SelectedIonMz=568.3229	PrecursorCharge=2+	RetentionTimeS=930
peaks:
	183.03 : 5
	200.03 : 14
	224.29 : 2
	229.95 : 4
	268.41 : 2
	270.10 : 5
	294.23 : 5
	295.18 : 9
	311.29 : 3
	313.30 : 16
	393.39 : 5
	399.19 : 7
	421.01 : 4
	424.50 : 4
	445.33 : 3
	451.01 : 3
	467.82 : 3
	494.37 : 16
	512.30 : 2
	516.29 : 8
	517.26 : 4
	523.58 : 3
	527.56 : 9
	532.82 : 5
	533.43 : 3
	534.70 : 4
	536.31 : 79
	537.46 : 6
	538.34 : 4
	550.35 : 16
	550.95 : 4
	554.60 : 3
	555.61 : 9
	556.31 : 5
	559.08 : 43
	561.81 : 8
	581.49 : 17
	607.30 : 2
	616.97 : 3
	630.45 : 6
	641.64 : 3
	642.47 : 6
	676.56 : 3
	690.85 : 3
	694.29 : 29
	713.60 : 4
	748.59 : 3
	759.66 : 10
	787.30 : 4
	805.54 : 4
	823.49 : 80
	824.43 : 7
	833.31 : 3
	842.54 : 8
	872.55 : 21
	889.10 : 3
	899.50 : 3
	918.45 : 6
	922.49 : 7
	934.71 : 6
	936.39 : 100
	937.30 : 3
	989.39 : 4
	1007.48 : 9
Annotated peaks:
294.23: y2
393.39: y3
494.37: y4
581.49: y5
694.29: y6
823.49: y7
936.39: y8
200.03: b2
313.30: b3
555.61: b5
642.47: b6
842.54: b8
676.56: y6-18
805.54: y7-18
183.03: b2-17
295.18: b3-18
559.08: prec-18(2+)
937.30: y8 13C
Match: AKIELSTVM[+15.9949]K
Chance of being right: 0.99
Modified residues: oxidation on M9
Calculated monoisotopic mass: 1134.6318 Da
Precursor error: -0.5 ppm
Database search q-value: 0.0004
Order not shown by the fragments: A1-K2, M9-K10

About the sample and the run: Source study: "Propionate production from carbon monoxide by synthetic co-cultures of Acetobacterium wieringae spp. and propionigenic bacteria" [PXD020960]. Species in the dataset: Acetobacterium wieringae and Anaerotignum neopropionicum DSM 3847. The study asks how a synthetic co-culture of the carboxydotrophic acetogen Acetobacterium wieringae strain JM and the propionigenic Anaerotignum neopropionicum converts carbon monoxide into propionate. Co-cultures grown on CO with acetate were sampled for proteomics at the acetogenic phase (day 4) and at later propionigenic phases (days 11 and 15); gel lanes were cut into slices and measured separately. Cleavage enzyme: trypsin. Mass spectrometer LTQ Orbitrap, fragmentation CID. Fragment m/z values are accurate only to about 0.5.